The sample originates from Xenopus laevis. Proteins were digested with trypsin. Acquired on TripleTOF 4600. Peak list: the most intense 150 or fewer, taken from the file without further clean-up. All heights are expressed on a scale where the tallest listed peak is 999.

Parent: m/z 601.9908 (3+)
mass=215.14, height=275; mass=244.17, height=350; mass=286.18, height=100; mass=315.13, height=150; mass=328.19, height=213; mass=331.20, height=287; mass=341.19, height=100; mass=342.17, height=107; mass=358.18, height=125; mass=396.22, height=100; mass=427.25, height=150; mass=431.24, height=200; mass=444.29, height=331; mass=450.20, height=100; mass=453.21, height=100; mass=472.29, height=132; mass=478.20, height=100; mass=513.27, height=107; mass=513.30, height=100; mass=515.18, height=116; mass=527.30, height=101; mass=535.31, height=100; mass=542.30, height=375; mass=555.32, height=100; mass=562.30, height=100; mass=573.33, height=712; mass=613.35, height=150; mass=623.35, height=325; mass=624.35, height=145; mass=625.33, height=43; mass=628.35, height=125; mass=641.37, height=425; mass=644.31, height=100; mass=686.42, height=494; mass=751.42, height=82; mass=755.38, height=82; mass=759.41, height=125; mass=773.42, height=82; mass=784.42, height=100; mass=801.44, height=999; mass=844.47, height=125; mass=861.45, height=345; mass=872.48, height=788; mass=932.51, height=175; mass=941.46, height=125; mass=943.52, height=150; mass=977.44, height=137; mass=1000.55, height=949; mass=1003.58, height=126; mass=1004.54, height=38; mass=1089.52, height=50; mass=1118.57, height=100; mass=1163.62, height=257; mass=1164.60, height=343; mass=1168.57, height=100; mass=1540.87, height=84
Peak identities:
  215.14 b2+
  244.17 y2+
  286.18 b3+
  315.13 int. GAAD
  331.20 y3+
  396.22 b4-H2O+
  444.29 y4+
  542.30 b5+
  555.32 y5-H2O+
  573.33 y5+
  623.35 b6-H2O+
  624.35 b6-H2O+ iso1
  641.37 b6+
  686.42 y6+
  784.42 y7-NH3+
  801.44 y7+
  861.45 b8+
  872.48 y8+
  932.51 b9+
  943.52 y9+
  1000.55 y10+
  1118.57 b11+
  1163.62 y11+
Peptide: TIAQQVYGAADIELSPK (99%)
Calculated monoisotopic mass: 1802.9414 Da
Mass error: +5.1 ppm
Explained intensity: 68%
Bond coverage: 13 of 16
Protein: Monofunctional C1-tetrahydrofolate synthase, mitochondrial (mthfd1l.L, A0A974CUW0)
Residues: 853-869
Precursor neutral mass: 1802.951 Da
Order not fixed by the main ion series: T1-I2, P16-K17